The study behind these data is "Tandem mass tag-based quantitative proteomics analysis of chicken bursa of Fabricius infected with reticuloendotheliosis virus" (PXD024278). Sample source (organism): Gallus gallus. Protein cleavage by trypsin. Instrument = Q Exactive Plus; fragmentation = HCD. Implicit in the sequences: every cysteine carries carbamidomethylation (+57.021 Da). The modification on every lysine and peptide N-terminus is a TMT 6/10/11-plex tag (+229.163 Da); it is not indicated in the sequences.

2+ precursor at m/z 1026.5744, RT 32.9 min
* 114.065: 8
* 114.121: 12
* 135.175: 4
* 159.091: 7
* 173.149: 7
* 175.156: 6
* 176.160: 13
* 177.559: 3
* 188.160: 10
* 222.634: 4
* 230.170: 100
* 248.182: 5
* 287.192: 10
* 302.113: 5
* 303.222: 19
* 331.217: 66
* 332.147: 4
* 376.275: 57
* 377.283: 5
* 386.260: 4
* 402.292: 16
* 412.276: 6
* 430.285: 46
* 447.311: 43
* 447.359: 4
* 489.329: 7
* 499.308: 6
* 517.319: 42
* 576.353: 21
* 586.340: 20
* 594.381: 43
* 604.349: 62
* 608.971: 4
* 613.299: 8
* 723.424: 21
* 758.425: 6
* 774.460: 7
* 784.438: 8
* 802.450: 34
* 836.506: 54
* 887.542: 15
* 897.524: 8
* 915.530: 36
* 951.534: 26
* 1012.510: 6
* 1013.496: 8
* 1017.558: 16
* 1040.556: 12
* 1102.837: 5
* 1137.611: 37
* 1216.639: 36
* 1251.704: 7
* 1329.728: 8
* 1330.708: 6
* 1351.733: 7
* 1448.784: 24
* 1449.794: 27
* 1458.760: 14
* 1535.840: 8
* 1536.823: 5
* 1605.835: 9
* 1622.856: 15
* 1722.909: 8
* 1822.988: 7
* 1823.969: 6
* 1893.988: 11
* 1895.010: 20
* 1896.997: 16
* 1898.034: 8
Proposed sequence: TVSSPTIWDLEFAK [confident]
Chemical formula: C90[13C]8H152N18[15N]2O27; Monoisotopic mass: 2051.1345 Da; Error: -0.1 ppm; Matched intensity: 80%; Backbone bonds with an ion: 13 of 13; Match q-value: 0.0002; Stretches of unproven order: none
Annotated peaks:
159.09 → Imm-W
230.17 → whole tag
302.11 → WD internal
303.22 → a1
331.22 → b1
376.28 → y1
402.29 → a2
412.28 → b2-H2O
430.29 → b2
447.31 → y2
499.31 → b3-H2O
517.32 → b3
576.35 → a4
586.34 → b4-H2O
594.38 → y3
604.35 → b4
613.30 → PTIWD internal
723.42 → y4
784.44 → b6-H2O
802.45 → b6
836.51 → y5
887.54 → a7
897.52 → b7-H2O
915.53 → b7
951.53 → y6
1017.56 → p-H2O++
1137.61 → y7
1216.64 → b9
1329.73 → b10
1351.73 → y9
1448.78 → y10
1449.79 → y10 13C
1458.76 → b11
1535.84 → y11
1605.84 → b12
1622.86 → y12